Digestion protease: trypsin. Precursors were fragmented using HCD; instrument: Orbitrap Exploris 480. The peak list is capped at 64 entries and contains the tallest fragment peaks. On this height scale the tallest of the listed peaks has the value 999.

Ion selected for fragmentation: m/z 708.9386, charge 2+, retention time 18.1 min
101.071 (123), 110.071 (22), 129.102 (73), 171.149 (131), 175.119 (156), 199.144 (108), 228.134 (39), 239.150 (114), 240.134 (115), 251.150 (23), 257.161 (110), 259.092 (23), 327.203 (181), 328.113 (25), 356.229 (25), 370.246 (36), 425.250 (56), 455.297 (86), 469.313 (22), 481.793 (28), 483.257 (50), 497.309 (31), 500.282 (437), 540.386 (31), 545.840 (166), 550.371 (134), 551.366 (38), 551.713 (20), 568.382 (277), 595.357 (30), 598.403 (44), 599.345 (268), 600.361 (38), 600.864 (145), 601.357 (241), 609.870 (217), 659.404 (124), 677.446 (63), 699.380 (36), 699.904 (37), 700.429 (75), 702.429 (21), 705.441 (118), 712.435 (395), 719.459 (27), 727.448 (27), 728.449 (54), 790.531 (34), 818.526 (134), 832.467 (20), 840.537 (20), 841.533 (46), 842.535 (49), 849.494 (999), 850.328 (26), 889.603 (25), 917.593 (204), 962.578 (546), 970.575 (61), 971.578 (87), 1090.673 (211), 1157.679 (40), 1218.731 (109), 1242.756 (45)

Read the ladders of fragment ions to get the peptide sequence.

With a charge of 2+, the precursor at m/z 708.9386 amounts to 1415.863 Da as a neutral molecule.

y ions: C-terminus first, starting mass water plus a proton (19.018):
y1 175.119: +156.101 = R
y(n) 500.282: +325.163 = an unresolved gap
y(n) 599.345: +99.063 = V
y(n) 712.435: +113.090 = L/I
y(n) 849.494: +137.059 = H
y(n) 962.578: +113.084 = L/I
y(n) 1090.673: +128.095 = K
y(n) 1218.731: +128.058 = Q
The last y ion falls 198.14 short of MH+, which corresponds to a mass that would fit V + V

b series, N-terminal residue first, counted from a proton (1.007):
b2 199.144: +198.137 = a mass that would fit V + V
b3 327.203: +128.059 = Q
b4 455.297: +128.094 = K
b5 568.382: +113.085 = L/I
b6 705.441: +137.059 = H
b7 818.526: +113.085 = L/I
b8 917.593: +99.067 = V
b(n) 1242.756: +325.163 = an unresolved gap
The whole peptide (MH+ - H2O) lies 156.10 above the last b ion, matching R

What the steps support is <gap 198.137>QKLHLV<gap 325.163>R; they leave the rest open. L is written for L/I.

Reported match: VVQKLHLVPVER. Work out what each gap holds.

198.137 Da is VV, whose residues add up to 198.137.
325.163 Da is PVE, whose residues add up to 325.164.
Whole peptide: calculated 1415.861 Da, measured 1415.863.

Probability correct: 99%
Peak identities: 101.071 (immonium Q) | 110.071 (immonium H) | 171.149 (a2) | 175.119 (y1) | 199.144 (b2) | 228.134 (int VQ) | 251.150 (int LH) | 257.161 (int QK) | 327.203 (b3) | 356.229 (int VQK) | 370.246 (int QKL) | 425.250 (y7++) | 455.297 (b4) | 469.313 (int VQKL) | 481.793 (y8++) | 483.257 (y4-NH3) | 500.282 (y4) | 540.386 (a5) | 545.840 (y9++) | 550.371 (b5-H2O) | 568.382 (b5) | 599.345 (y5) | 600.864 (y10-H2O++) | 601.357 (y10-NH3++) | 609.870 (y10++) | 659.404 (y11++) | 677.446 (a6) | 700.429 (p-NH3++) | 705.441 (b6) | 712.435 (y6) | 790.531 (a7) | 818.526 (b7) | 832.467 (y7-NH3) | 849.494 (y7) | 889.603 (a8) | 917.593 (b8) | 962.578 (y8) | 1090.673 (y9) | 1218.731 (y10) | 1242.756 (b11)